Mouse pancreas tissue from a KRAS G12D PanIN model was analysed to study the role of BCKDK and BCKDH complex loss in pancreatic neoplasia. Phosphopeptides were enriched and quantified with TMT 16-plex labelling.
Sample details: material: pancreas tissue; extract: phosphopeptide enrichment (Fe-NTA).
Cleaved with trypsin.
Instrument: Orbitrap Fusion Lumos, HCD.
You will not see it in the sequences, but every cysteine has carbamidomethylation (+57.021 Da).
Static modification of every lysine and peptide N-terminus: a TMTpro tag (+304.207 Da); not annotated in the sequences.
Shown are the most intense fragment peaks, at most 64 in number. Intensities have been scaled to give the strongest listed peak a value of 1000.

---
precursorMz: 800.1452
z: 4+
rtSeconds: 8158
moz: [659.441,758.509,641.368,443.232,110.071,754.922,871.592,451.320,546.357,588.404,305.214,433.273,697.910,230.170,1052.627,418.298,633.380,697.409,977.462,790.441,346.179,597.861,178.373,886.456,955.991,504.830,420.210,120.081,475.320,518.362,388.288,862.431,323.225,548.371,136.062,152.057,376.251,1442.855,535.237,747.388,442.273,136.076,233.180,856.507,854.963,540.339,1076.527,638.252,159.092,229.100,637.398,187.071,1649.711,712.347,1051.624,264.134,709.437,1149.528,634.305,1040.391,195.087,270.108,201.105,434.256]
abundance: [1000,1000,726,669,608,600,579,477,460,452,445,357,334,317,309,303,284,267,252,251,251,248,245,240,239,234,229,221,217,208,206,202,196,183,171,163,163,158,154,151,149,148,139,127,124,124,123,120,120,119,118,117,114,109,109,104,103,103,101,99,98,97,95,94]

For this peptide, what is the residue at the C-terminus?
V = valine.

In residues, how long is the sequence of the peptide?
27 residues.

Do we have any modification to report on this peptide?
Yes. To be listed: phosphorylation on S23.

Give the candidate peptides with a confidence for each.
1. LGIAVIHGEAQDAESDLVDGRHS(+79.97)PPMV (very strong, 99%)

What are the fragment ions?
346.18 y3, 443.23 y4, 418.30 b1, 475.32 b2, 588.40 b3, 659.44 b4, 758.51 b5, 871.59 b6, 504.83 b7(2+), 597.86 b9(2+), 633.38 b10(2+), 697.41 b11(2+), 754.92 b12(2+), 790.44 b13(2+), 854.96 b14(2+), 955.99 b16(2+), 862.43 y8-H3PO4, 977.46 y9-H3PO4, 1076.53 y10-H3PO4, 187.07 internal-GE, 195.09 internal-HG, 201.11 internal-PM-CO, 229.10 internal-PM, 110.07 H immonium, 305.21 tag ion, 697.91 b11(2+) isotope

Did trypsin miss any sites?
Uncut after R21; total 1.

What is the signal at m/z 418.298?
That peak, m/z 418.298, is b1: the first residue (L), charge 1+.